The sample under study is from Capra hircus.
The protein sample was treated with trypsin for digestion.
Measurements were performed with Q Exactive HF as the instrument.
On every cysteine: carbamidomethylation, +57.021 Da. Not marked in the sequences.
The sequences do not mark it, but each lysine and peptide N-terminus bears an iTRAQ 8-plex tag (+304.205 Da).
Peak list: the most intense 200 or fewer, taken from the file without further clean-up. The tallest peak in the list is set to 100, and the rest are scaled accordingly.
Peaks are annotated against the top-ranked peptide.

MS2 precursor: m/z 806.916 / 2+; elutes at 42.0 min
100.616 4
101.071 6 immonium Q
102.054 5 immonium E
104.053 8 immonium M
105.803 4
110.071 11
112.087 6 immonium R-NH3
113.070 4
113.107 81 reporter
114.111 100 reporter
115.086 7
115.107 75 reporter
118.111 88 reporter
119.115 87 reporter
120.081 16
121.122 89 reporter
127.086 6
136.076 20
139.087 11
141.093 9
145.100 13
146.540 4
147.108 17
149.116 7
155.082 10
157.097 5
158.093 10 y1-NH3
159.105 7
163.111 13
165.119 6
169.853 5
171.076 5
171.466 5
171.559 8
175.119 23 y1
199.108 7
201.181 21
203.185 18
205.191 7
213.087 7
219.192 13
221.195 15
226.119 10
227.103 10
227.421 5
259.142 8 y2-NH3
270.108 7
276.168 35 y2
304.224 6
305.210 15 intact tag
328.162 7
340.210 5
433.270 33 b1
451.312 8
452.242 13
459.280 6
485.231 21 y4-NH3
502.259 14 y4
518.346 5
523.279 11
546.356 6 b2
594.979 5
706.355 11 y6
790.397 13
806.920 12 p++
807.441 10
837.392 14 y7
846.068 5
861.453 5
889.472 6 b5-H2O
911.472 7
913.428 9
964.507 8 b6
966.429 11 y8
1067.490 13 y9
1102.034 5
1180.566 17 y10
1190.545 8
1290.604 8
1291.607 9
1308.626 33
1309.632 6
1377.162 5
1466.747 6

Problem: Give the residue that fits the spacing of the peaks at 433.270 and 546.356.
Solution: Between the peaks lies a gap of 113.086, matching leucine or isoleucine (L/I), for which the residue mass is 113.084.

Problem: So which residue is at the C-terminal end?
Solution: R, arginine.

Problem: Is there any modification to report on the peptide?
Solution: No modifications to list.

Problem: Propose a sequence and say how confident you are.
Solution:
1. QLTEMGFPETR [99%]